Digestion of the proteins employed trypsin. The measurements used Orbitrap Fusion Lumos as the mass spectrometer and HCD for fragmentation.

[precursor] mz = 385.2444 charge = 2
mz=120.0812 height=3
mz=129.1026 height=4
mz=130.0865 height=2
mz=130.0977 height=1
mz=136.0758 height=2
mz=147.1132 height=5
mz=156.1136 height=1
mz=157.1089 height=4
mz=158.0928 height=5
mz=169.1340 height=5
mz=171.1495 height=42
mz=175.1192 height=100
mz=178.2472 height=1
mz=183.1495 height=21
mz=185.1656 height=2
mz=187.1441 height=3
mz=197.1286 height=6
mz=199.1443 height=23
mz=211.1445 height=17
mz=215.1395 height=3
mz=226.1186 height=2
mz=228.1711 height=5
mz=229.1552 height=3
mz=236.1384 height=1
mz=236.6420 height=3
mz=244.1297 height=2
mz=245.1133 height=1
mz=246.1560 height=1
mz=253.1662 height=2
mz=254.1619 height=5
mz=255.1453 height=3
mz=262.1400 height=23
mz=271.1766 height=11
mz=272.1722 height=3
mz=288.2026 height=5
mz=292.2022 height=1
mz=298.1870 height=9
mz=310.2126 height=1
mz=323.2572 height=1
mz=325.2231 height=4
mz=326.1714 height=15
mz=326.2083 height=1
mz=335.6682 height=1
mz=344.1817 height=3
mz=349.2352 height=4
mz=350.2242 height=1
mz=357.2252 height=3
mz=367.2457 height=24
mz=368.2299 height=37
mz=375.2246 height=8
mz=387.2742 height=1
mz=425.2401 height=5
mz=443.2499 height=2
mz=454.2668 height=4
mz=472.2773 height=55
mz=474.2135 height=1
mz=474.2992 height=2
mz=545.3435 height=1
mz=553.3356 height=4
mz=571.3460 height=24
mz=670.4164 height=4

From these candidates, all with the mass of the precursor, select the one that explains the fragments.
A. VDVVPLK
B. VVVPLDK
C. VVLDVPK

Answer: B

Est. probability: 0.99
Matched peaks: 472.2773 = y4 | 171.1495 = a2 | 571.3460 = y5 | 262.1400 = y2 | 199.1443 = b2 | 326.1714 = int PLD | 375.2246 = y3 | 425.2401 = int VPLD | 147.1132 = y1 | 553.3356 = y5-H2O | 129.1026 = y1-H2O | 670.4164 = y6 | 454.2668 = y4-H2O | 236.6420 = y4^2+ | 244.1297 = y2-H2O | 130.0865 = y1-NH3 | 310.2126 = int VPL | 245.1133 = y2-NH3